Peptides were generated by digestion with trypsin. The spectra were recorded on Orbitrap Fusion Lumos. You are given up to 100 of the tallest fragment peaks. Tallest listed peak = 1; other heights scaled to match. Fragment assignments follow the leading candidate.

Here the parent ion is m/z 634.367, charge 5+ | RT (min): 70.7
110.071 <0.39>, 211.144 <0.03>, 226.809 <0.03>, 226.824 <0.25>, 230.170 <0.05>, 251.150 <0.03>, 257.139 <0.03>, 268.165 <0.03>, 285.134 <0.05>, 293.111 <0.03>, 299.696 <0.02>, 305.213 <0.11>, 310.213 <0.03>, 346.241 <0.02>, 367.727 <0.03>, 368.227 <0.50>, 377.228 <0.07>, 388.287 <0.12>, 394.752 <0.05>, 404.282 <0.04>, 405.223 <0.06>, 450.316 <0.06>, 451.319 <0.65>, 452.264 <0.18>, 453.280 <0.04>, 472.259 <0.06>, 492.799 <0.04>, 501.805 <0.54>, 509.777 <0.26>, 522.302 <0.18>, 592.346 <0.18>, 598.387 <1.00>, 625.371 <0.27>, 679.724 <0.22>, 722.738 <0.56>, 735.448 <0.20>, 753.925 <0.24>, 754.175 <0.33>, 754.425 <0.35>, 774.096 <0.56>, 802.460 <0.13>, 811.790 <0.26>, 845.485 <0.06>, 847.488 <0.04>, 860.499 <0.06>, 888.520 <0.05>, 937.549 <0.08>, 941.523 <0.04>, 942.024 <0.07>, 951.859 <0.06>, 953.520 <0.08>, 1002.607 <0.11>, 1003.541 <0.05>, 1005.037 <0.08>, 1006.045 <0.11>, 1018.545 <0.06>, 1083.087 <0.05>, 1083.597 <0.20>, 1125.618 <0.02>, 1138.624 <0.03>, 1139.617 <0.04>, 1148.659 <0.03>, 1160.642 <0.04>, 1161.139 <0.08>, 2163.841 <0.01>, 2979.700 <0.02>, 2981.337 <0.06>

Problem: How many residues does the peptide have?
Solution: 19 residues.

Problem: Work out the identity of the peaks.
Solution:
- y2, 598.387
- y1, 451.319
- b15+++, 774.096
- b13+++, 722.738
- y6++, 501.805
- y3++, 368.227
- immonium H, 110.071
- b11+++, 625.371
- b16+++, 811.790
- b6++, 509.777
- b12+++, 679.724
- y3, 735.448
- b13++, 1083.597
- b10+++, 592.346
- b5++, 452.264
- b8+++, 522.302
- y11++, 802.460
- tag ion, 305.213
- y6, 1002.607
- b15++ 13C, 1161.139
- b11++, 937.549
- internal PGLH, 405.223
- b6, 1018.545
- y5-NH3, 888.520
- b4++, 394.752
- internal HF, 285.134
- b1, 404.282
- b15++, 1160.642
- y5++, 453.280
- internal YE, 293.111
- internal PLV, 310.213
- internal HF-CO, 257.139
- internal PGL, 268.165
- internal PL, 211.144
- internal LH, 251.150
- y2++, 299.696

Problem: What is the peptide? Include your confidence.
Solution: [TMTpro]-VLRDDDNK[TMTpro]PLVYEPGLHFK[TMTpro]
Reliability: 99%

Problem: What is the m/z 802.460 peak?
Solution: m/z 802.460 is labelled y11++, which refers to the last 11 residues (PLVYEPGLHFK), charge 2+.

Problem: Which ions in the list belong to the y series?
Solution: y1, y2, y3, y5, y6 and y11.

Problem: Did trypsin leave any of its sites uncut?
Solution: 1: after R3.

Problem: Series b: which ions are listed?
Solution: b1, b4, b5, b6, b8, b10, b11, b12, b13, b15 and b16.